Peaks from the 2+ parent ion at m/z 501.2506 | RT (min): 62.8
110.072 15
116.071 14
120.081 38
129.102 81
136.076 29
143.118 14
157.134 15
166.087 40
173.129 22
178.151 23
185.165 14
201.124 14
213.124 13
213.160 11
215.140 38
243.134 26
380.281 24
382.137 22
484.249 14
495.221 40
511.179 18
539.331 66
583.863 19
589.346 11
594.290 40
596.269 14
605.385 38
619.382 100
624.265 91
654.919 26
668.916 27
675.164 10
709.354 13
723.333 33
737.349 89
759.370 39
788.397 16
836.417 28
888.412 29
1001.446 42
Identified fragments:
y1: 166.087
y6: 759.370
y7: 888.412
b2: 243.134
b5: 624.265
b6: 737.349
b7: 836.417
a2: 215.140
a5: 596.269
a6: 709.354
int DEH: 382.137
int DEHL: 495.221
int EDEH: 511.179
imm H: 110.072
imm F: 120.081
Call: LEDEHLVF
Chance of being right: 0.99
Formula: C46H68N10O15; Backbone bonds with an ion: 5 of 7; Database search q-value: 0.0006; Source protein: Thiosulfate:glutathione sulfurtransferase (TSTD1, Q8NFU3); Location: 70-77; Residues whose order the peaks leave open: D3-H5

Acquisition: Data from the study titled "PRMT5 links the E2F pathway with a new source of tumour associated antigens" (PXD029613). Organism of origin: Homo sapiens. The peptides under study were measured in the absence of a protease digestion step. Instrument = Orbitrap Fusion Lumos.